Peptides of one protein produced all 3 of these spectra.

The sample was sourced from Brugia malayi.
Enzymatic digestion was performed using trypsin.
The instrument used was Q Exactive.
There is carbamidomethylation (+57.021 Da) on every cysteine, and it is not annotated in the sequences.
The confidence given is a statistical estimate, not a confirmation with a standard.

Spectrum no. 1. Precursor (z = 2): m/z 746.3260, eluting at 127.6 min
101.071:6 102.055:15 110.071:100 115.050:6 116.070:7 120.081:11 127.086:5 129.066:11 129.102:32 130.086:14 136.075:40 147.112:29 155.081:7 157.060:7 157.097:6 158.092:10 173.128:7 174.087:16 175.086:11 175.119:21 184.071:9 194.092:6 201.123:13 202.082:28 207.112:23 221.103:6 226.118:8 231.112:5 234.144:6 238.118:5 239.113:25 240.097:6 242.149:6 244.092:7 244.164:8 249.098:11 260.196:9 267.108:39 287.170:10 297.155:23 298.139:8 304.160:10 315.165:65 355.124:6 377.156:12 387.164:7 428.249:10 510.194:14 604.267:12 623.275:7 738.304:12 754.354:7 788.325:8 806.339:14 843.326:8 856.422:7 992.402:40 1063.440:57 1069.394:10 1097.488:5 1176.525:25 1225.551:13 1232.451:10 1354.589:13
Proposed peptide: HEQDIDCGGGYIK
Est. probability: 90%
Ion assignments:
101.071 6 Q immonium
102.055 15 E immonium
110.071 100 H immonium
115.050 6 ?
116.070 7 ?
120.081 11 ?
127.086 5 ?
129.066 11 ?
129.102 32 y1-H2O
130.086 14 y1-NH3
136.075 40 Y immonium
147.112 29 y1
155.081 7 ?
157.060 7 ?
157.097 6 ?
158.092 10 ?
173.128 7 ?
174.087 16 ?
175.086 11 ?
175.119 21 ?
184.071 9 ?
194.092 6 ?
201.123 13 ?
202.082 28 ?
207.112 23 ?
221.103 6 ?
226.118 8 ?
231.112 5 ?
234.144 6 ?
238.118 5 ?
239.113 25 a2
240.097 6 ?
242.149 6 ?
244.092 7 ?
244.164 8 ?
249.098 11 b2-H2O
260.196 9 y2
267.108 39 b2
287.170 10 ?
297.155 23 ?
298.139 8 ?
304.160 10 ?
315.165 65 ?
355.124 6 ?
377.156 12 b3-H2O
387.164 7 ?
428.249 10 ?
510.194 14 b4
604.267 12 y11-H2O^2
623.275 7 b5
738.304 12 b6
754.354 7 y7
788.325 8 ?
806.339 14 ?
843.326 8 ?
856.422 7 ?
992.402 40 ?
1063.440 57 ?
1069.394 10 b10
1097.488 5 y10
1176.525 25 ?
1225.551 13 y11
1232.451 10 b11
1354.589 13 y12

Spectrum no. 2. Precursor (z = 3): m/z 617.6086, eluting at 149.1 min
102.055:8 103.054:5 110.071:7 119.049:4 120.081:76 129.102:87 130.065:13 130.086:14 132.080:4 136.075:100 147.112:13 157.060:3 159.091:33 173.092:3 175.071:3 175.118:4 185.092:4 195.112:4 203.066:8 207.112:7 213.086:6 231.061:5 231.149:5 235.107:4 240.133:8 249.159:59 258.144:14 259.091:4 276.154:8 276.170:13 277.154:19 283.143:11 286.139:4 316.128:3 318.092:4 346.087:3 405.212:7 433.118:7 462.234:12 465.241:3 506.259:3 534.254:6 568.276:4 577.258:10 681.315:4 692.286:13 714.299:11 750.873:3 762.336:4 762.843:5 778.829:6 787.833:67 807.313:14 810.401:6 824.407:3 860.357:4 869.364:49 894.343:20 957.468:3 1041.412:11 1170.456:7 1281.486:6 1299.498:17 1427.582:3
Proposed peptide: IYFKEEFSDDDWEK
Est. probability: 99%
Ion assignments:
102.055 8 E immonium
103.054 5 ?
110.071 7 ?
119.049 4 ?
120.081 76 F immonium
129.102 87 y1-H2O
130.065 13 ?
130.086 14 y1-NH3
132.080 4 ?
136.075 100 Y immonium
147.112 13 y1
157.060 3 ?
159.091 33 W immonium
173.092 3 ?
175.071 3 int(SD-CO)
175.118 4 ?
185.092 4 ?
195.112 4 ?
203.066 8 int(SD)
207.112 7 int(FS-CO)
213.086 6 ?
231.061 5 int(DD)
231.149 5 ?
235.107 4 int(FS)
240.133 8 ?
249.159 59 a2
258.144 14 y2-H2O
259.091 4 int(EE)
276.154 8 y2
276.170 13 int(FK)
277.154 19 b2
283.143 11 ?
286.139 4 ?
316.128 3 int(WE)
318.092 4 int(SDD)
346.087 3 int(DDD)
405.212 7 int(FKE)
433.118 7 int(SDDD)
462.234 12 y3
465.241 3 ?
506.259 3 ?
534.254 6 int(FKEE)
568.276 4 int(YFKE)
577.258 10 y4
681.315 4 ?
692.286 13 y5
714.299 11 y11^2
750.873 3 ?
762.336 4 ?
762.843 5 ?
778.829 6 y12-H2O^2
787.833 67 y12^2
807.313 14 y6
810.401 6 b6
824.407 3 ?
860.357 4 y13-H2O^2
869.364 49 y13^2
894.343 20 y7
957.468 3 b7
1041.412 11 y8
1170.456 7 y9
1281.486 6 y10-H2O
1299.498 17 y10
1427.582 3 y11

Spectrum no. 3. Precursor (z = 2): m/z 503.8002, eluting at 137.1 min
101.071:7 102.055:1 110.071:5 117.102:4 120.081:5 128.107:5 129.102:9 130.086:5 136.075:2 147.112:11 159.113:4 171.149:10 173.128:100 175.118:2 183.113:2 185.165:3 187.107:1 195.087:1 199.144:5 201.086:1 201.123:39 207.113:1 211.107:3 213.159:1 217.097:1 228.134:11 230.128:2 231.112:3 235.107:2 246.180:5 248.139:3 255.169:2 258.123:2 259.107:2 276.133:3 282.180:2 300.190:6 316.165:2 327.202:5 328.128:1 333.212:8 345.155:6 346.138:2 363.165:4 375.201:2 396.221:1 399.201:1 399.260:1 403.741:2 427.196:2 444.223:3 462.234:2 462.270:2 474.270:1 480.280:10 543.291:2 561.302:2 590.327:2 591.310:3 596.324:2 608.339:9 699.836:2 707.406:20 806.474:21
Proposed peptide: SLVVQFSVK
Est. probability: 99%
Ion assignments:
101.071 7 Q immonium
102.055 1 ?
110.071 5 ?
117.102 4 ?
120.081 5 F immonium
128.107 5 ?
129.102 9 y1-H2O
130.086 5 y1-NH3
136.075 2 ?
147.112 11 y1
159.113 4 int(SV-CO)
171.149 10 int(VV-CO)
173.128 100 a2
175.118 2 ?
183.113 2 b2-H2O
185.165 3 int(LV-CO)
187.107 1 int(SV)
195.087 1 ?
199.144 5 int(VV)
201.086 1 ?
201.123 39 b2
207.113 1 int(FS-CO)
211.107 3 ?
213.159 1 int(LV)
217.097 1 int(FS-H2O)
228.134 11 int(VQ)
230.128 2 ?
231.112 3 ?
235.107 2 int(FS)
246.180 5 y2
248.139 3 int(QF-CO)
255.169 2 ?
258.123 2 ?
259.107 2 ?
276.133 3 int(QF)
282.180 2 b3-H2O
300.190 6 b3
316.165 2 ?
327.202 5 int(VVQ)
328.128 1 ?
333.212 8 y3
345.155 6 int(QFS-H2O)
346.138 2 ?
363.165 4 int(QFS)
375.201 2 int(VQF)
396.221 1 ?
399.201 1 ?
399.260 1 b4
403.741 2 y7^2
427.196 2 ?
444.223 3 ?
462.234 2 int(VQFS)
462.270 2 y4-H2O
474.270 1 int(VVQF)
480.280 10 y4
543.291 2 ?
561.302 2 ?
590.327 2 y5-H2O
591.310 3 y5-NH3
596.324 2 ?
608.339 9 y5
699.836 2 ?
707.406 20 y6
806.474 21 y7

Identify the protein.
Calreticulin (bma-crt-1, A0A0J9XSV8).

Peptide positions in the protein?
IYFKEEFSDDDWEK (36-49), SLVVQFSVK (105-113), HEQDIDCGGGYIK (114-126).

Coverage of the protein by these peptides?
The peptides cover 36 of the 421 residues, i.e. 9%.